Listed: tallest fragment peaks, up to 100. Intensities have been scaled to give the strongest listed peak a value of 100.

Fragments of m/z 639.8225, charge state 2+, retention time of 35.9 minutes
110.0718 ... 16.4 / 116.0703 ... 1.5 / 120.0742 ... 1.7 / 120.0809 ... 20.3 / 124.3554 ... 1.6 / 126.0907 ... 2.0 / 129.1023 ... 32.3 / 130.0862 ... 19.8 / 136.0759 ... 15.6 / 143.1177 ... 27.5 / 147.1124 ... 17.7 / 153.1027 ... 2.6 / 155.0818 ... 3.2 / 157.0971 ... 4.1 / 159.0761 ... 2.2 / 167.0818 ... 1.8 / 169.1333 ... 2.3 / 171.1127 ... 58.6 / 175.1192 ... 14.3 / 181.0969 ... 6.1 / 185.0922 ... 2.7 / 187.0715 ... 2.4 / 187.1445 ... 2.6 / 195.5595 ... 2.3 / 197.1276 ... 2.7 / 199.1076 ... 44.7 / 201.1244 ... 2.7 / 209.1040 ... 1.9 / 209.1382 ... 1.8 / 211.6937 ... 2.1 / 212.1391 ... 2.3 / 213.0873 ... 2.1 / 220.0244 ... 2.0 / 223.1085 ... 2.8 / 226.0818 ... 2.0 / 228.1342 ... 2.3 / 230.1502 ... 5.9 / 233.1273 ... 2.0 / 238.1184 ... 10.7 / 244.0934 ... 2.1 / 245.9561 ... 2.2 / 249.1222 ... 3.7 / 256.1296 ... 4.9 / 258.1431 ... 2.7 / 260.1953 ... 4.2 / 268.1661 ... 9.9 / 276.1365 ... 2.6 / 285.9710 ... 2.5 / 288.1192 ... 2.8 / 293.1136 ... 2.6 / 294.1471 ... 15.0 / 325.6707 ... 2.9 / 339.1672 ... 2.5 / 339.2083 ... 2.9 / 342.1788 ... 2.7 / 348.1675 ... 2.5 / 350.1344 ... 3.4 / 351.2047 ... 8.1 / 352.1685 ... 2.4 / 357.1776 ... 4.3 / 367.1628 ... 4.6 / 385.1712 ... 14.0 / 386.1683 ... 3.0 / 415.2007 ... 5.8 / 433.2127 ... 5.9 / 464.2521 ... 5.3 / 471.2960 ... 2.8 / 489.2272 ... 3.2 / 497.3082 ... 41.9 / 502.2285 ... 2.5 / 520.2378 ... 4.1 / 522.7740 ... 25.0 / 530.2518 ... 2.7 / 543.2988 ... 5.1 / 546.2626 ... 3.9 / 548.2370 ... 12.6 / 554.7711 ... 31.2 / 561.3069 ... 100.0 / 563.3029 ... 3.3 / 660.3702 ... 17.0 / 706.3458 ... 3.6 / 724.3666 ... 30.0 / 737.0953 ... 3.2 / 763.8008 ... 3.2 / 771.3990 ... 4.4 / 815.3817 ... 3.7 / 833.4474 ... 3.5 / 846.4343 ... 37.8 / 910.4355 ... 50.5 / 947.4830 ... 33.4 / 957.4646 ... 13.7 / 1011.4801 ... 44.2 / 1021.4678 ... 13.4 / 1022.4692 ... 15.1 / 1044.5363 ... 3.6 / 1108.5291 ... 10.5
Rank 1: GLPTGEYPGLM[+15.9949]K, confident
Precursor error: -1.7 ppm; Bonds covered: 8 of 11; Protein match: Peroxisomal sarcosine oxidase (PIPOX, Q9P0Z9); Position in protein: 258-269; Taxon: Homo sapiens; Measured neutral mass: 1277.630 Da; Order taken from the database: G1-L2, G5-E6, G9-L10
Fragment assignments: 147.1124 is y1 +K, 294.1471 is y2 +M[+15.9949], 464.2521 is y4 +GL, 561.3069 is y5 +P, 724.3666 is y6 +Y, 910.4355 is y8 +GE, 1011.4801 is y9 +T, 1108.5291 is y10 +P, 554.7711 is y10++, 171.1127 is b2 +GL, 268.1661 is b3 +P, 815.3817 is b8, 129.1023 is y1-H2O, 130.0862 is y1-NH3, 230.1502 is y2-CH4SO, 276.1365 is y2-H2O, 497.3082 is y5-CH4SO, 660.3702 is y6-CH4SO, 846.4343 is y8-CH4SO, 947.4830 is y9-CH4SO, 1044.5363 is y10-CH4SO, 522.7740 is y10-CH4SO++, 546.2626 is y10-NH3++, 153.1027 is b2-H2O, 351.2047 is b4-H2O, 143.1177 is a2, 155.0818 is int. PG, 159.0761 is int. TG, 181.0969 is int. PT-H2O, 187.0715 is int. GE, 199.1076 is int. PT, 238.1184 is int. PTG-H2O, 256.1296 is int. PTG, 288.1192 is int. TGE, 293.1136 is int. EY, 350.1344 is int. GEY, 385.1712 is int. PTGE, 415.2007 is int. PGLM[+15.9949], 548.2370 is int. PTGEY, 136.0759 is Imm-Y

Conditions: The sample comes from Homo sapiens. The experiment used HCD for fragmentation.